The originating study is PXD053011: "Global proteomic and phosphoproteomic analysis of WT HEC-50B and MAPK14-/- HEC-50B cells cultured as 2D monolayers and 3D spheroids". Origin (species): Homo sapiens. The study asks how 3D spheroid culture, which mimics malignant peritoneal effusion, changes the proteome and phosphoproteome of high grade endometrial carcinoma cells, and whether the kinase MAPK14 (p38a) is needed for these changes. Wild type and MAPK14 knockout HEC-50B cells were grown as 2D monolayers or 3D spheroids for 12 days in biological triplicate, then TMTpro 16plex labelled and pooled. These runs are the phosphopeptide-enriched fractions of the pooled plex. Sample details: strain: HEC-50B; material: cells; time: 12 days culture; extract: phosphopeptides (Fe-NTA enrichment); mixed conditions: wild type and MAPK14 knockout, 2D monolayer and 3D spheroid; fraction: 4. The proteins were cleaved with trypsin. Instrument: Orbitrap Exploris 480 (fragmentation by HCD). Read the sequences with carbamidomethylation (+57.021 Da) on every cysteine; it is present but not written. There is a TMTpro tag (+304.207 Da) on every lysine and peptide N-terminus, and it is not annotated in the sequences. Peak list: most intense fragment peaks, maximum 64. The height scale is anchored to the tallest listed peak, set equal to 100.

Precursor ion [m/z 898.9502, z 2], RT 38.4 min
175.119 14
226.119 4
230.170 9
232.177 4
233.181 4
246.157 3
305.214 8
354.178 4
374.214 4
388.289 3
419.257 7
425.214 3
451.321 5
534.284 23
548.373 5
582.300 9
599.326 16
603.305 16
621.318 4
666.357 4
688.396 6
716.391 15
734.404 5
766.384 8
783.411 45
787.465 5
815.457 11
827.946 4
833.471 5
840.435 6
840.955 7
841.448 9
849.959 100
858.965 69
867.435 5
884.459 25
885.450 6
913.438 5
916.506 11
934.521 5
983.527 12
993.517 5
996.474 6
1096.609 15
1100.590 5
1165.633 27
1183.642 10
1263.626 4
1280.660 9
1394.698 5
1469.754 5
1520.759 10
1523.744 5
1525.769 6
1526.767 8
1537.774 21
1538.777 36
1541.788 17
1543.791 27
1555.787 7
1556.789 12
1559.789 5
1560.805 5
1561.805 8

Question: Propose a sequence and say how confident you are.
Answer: {"NDS[+79.9663]LVTPSPQQAR": 0.99}

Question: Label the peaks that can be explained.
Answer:
y1 175.119
int(PQ) 226.119
y2 246.157
whole tag 305.214
int(PQQ) 354.178
y3 374.214
b1 419.257
int(PQQA) 425.214
b2 534.284
y5-NH3 582.300
y5 599.326
b3-H3PO4 603.305
b4-H3PO4 716.391
y7-NH3 766.384
y7 783.411
b5-H3PO4 815.457
prec-H3PO4(2+) 849.959
y8-NH3 867.435
y8 884.459
b5 913.438
b6-H3PO4 916.506
y9 983.527
b6-H2O 996.474
y10 1096.609
b8-H3PO4 1100.590
y11-H3PO4 1165.633
y12-H3PO4 1280.660

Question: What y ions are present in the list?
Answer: y1, y2, y3, y5, y7, y8, y9 and y10.

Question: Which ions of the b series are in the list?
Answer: b1, b2 and b5.

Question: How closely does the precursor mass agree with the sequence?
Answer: The m/z should be 898.9468 in theory, so the error is +3.8 ppm.

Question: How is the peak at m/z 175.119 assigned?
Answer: m/z 175.119: y1, the last residue (R), charge 1+.